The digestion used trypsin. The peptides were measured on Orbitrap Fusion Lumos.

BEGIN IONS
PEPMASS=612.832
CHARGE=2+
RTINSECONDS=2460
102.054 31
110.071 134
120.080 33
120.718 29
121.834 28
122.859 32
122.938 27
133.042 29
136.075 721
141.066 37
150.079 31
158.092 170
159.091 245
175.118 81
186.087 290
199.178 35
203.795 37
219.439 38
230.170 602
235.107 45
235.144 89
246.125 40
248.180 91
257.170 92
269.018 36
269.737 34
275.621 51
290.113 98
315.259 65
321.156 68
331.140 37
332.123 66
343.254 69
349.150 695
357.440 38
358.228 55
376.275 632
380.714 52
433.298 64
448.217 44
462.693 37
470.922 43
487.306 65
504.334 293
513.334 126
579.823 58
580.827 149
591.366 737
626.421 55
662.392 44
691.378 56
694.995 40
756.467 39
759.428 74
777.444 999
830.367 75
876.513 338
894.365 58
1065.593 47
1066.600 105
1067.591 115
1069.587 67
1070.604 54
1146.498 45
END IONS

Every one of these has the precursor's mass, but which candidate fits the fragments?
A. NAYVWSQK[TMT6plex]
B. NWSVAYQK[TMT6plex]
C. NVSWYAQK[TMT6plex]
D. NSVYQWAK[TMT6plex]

Answer: A, NAYVWSQK[TMT6plex]. b and y ions matched in the spectrum: 8 for A, 2 for B, 2 for C and 1 for D.

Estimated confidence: 99%
Identified fragments:
376.275: y1
504.334: y2
591.366: y3
777.444: y4
876.513: y5
186.087: b2
349.150: b3
448.217: b4
487.306: y2-NH3
759.428: y4-H2O
380.714: y4-NH3^2
331.140: b3-H2O
332.123: b3-NH3
158.092: a2
321.156: a3
235.107: int(AY)
136.075: immonium Y
159.091: immonium W
230.170: tag ion